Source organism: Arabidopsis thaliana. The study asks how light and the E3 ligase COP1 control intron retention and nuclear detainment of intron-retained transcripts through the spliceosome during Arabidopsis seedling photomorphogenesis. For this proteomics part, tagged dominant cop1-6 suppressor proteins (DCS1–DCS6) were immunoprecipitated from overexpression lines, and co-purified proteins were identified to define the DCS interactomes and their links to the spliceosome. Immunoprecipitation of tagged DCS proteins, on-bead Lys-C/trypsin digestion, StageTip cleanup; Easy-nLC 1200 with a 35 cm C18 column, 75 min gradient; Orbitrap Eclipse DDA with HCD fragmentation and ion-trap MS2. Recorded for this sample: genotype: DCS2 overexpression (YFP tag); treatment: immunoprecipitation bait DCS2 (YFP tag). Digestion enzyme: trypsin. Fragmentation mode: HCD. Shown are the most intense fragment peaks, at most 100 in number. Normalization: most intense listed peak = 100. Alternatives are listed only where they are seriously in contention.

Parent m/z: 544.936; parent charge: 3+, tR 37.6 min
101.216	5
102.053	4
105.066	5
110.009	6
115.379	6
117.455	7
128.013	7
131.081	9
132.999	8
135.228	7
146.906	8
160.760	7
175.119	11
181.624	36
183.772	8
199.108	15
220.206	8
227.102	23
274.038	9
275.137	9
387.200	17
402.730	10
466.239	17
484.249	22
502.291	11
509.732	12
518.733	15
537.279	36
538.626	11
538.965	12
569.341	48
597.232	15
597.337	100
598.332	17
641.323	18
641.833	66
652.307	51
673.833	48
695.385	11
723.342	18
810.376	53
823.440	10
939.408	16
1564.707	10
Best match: TREPLPESADAYQR (99%)
Modified residues: none; Theoretical neutral mass: 1631.7903 Da; Matched intensity: 55%; Backbone bonds with an ion: 10 of 13; Protein match: SNAP25 homologous protein SNAP33 (SNAP33, Q9S7P9); Protein positions: 220-233; Residues whose order the peaks leave open: T1-E3, Y12-Q13
Peak annotations: 597.337 -> b5, 810.376 -> y7, 652.307 -> y5, 569.341 -> a5, 537.279 -> y4, 227.102 -> internal-EP, 484.249 -> b4, 723.342 -> y6, 387.200 -> b3, 466.239 -> y3, 939.408 -> y8, 199.108 -> internal-EP-CO, 518.733 -> y9 2+, 509.732 -> y9-H2O 2+, 175.119 -> y1, 823.440 -> b7